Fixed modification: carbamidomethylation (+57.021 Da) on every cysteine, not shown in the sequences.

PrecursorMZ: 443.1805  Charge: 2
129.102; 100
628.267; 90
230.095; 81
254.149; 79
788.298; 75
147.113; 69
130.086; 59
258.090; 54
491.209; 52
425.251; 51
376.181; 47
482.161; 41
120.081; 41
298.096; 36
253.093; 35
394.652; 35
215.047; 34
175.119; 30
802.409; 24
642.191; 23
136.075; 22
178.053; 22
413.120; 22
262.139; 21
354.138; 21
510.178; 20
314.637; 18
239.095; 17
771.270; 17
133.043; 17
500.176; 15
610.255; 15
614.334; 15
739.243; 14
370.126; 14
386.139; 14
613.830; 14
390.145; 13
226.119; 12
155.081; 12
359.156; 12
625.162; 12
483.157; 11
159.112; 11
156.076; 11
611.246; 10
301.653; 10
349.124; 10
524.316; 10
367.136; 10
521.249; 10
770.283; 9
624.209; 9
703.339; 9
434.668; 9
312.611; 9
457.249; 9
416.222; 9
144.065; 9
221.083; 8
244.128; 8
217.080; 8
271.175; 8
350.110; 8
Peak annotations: y1 = 147.113, y2 = 262.139, y3 = 376.181, y4 = 491.209, y5 = 628.267, y5++ = 314.637, y6 = 788.298, y6++ = 394.652, b2 = 258.090, b4 = 510.178, b5++ = 312.611, b6 = 739.243, b6++ = 370.126, y1-H2O = 129.102, y1-NH3 = 130.086, y2-H2O = 244.128, y3-NH3 = 359.156, y5-H2O = 610.255, y5-NH3 = 611.246, y6-H2O = 770.283, y6-NH3 = 771.270, y6-NH3++ = 386.139, a2 = 230.095, precursor-NH3++ = 434.668, int. HD = 253.093, int. CH = 298.096, int. HDN = 367.136, int. CHD = 413.120, int. HDND = 482.161, immonium C(cam) = 133.043
Ranking:
- PCHDNDK (0.99)
PTMs: only the fixed ones
Formula: C34H52N12O14S
Monoisotopic mass: 884.3447 Da
Error: +2.0 ppm
Share of listed intensity explained: 63%
Cleavages seen: 6 of 6
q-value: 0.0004
Precursor neutral mass: 884.346 Da
Peptide ends: one end was not made by the enzyme
Order taken from the database: none

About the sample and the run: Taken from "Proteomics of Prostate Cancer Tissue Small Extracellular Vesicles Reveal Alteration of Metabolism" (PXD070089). Sample species: Mus musculus. The sample: material: prostate tissue small extracellular vesicles; extract: ultracentrifugation with iodixanol density cushion. The peptides come from proteins digested with trypsin. Acquisition details: instrument Q Exactive HF, fragmentation HCD.